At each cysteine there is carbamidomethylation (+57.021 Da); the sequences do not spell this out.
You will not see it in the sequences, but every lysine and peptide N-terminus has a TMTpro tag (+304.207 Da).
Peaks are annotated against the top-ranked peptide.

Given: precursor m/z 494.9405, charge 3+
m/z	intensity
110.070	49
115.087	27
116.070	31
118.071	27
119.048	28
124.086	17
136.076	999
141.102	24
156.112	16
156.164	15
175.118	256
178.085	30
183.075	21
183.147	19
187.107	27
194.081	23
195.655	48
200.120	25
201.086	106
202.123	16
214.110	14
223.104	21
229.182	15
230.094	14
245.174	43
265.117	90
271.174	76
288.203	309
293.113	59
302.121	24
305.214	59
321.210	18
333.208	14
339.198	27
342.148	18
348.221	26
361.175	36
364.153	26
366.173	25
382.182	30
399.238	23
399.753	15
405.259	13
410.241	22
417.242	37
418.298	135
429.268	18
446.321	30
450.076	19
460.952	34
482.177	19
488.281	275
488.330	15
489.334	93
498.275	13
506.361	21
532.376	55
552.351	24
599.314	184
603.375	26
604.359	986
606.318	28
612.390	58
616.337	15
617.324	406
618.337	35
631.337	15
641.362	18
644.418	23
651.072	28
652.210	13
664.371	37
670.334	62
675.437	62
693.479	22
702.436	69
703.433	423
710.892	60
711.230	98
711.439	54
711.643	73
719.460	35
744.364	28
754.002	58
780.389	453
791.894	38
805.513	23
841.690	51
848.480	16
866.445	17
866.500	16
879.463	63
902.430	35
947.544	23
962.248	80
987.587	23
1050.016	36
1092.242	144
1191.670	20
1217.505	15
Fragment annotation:
136.076	Y immonium
604.359	b3
780.389	y6
703.433	b4
617.324	y5
288.203	y2
488.281	y4
175.118	y1
599.314	y5-H2O
418.298	b1
201.086	internal Q[+0.9840]A
489.334	b2
265.117	internal YQ[+0.9840]-CO
271.174	y2-NH3
879.463	y7
675.437	a4
293.113	internal YQ[+0.9840]
305.214	whole tag
417.242	y3
382.182	y6-NH3++
200.120	y3-H2O++
399.238	y3-H2O
848.480	b5-H2O
866.500	b5
Ranked matches:
1) LADVYQ[+0.9840]AELR (confidence 0.99)
Calculated monoisotopic mass: 1481.8050 Da | Protein's organism: Homo sapiens | Observed mass: 1481.800 Da

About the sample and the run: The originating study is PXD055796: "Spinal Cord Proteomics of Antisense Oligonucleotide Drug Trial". The sample is from Homo sapiens. Experimental condition: run type: fraction series; material: spinal cord tissue; extract: high-pH reversed-phase peptide fraction; fraction: 55. Proteolysis was carried out with trypsin. The fragmentation method was HCD, and the measurements were made on Orbitrap Astral.